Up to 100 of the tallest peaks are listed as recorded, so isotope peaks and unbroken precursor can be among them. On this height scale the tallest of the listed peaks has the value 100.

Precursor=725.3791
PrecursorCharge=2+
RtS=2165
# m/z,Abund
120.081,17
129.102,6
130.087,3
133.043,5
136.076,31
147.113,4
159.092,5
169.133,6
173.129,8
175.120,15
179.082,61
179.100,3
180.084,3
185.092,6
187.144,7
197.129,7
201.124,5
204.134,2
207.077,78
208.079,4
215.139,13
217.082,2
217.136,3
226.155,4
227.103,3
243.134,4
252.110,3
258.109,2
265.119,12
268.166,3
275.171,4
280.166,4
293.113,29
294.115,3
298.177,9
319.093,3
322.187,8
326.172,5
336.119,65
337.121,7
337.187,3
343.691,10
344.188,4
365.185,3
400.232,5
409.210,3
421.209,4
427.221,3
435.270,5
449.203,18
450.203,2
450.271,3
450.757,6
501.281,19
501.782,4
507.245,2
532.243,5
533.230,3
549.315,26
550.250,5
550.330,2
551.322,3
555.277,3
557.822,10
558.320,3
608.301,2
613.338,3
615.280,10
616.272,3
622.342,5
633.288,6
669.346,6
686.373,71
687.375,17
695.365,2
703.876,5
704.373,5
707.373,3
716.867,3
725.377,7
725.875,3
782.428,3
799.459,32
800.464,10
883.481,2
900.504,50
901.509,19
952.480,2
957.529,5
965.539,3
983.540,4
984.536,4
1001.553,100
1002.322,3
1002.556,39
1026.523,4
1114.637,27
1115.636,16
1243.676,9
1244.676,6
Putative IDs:
1. (carb)-YEITTIHNLFR - 90%
Mass error: +1.7 ppm; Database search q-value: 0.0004; Source protein: Heparin cofactor 2 (SERPIND1, P05546); Position in protein: 193-203; Taxon: Homo sapiens; Residues whose order the peaks leave open: none
Marked peaks: imm(F) (120.081), imm(Y) (136.076), y1 (175.120), a1 (179.082), a1 13C (180.084), int. IT-28 (187.144), int. IT-18 (197.129), b1 (207.077), b1 13C (208.079), int. IT (215.139), int. EI (243.134), int. HN (252.110), y2 (322.187), b2 (336.119), b2 13C (337.121), y5^2 (343.691), y6^2 (400.232), a3 (421.209), y3 (435.270), b3 (449.203), b3 13C (450.203), y7^2 (450.757), y8^2 (501.281), y8^2 13C (501.782), b4-18 (532.243), y4 (549.315), b4 (550.250), y9^2 (557.822), y9^2 13C (558.320), y10-18^2 (613.338), y10^2 (622.342), b5-18 (633.288), y5-17 (669.346), y5 (686.373), y5 13C (687.375), parent-17^2 (716.867), parent^2 (725.377), parent^2 13C (725.875), y6-17 (782.428), y6 (799.459), y6 13C (800.464), y7-17 (883.481), y7 (900.504), y7 13C (901.509), y8-18 (983.540), y8-18 13C (984.536), y8 (1001.553), y8 13C (1002.556), y9 (1114.637), y9 13C (1115.636), y10 (1243.676), y10 13C (1244.676)

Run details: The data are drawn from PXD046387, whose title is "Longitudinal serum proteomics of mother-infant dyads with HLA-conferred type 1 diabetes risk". Species sampled: Homo sapiens. Sample details: material: serum; clinical group: HLA-conferred type 1 diabetes risk; time: time of delivery. The protease used was trypsin. The spectra come from Q Exactive HF, and fragmentation was by HCD.